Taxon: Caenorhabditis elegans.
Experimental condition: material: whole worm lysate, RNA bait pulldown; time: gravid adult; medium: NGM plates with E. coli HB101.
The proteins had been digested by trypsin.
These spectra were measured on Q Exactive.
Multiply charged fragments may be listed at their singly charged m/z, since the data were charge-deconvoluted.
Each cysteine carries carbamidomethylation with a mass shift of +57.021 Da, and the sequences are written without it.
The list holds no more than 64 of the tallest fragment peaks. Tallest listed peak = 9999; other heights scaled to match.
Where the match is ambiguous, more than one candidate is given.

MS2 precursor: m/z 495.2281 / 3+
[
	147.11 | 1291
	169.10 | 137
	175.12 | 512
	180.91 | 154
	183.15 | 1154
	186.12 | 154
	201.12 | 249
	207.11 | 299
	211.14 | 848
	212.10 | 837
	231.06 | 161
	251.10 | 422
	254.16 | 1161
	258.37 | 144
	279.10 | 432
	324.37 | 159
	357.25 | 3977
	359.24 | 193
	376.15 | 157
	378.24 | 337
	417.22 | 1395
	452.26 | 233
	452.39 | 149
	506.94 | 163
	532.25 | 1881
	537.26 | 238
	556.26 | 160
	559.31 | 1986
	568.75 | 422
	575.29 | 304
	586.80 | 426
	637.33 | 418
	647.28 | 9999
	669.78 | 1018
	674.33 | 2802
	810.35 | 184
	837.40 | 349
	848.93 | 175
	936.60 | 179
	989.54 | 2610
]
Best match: RPYDDYDSDPIK
Assignment confidence: secure
Runners-up: nothing close
Molecular formula: C65H94N16O24
Theoretical neutral mass: 1482.6627 Da
Intensity explained: 74%
Cleavages seen: 8 of 11
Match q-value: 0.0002
From protein: C3H1-type domain-containing protein (CELE_Y53G8AR.9, Q9N3F7)
Observed mass: 1482.662 Da
Order not shown by the fragments: R1-P2, S8-D9, P10-I11
Annotated peaks: y1 at 147.11; y3 at 357.25; y5 at 559.31; y6 at 674.33; y7 at 837.40; b2 at 254.16; b3 at 417.22; b4 at 532.25; b5 at 647.28; b6 at 810.35; internal PI-CO at 183.15; internal PI at 211.14; internal DD at 231.06; internal YD-CO at 251.10; internal YD at 279.10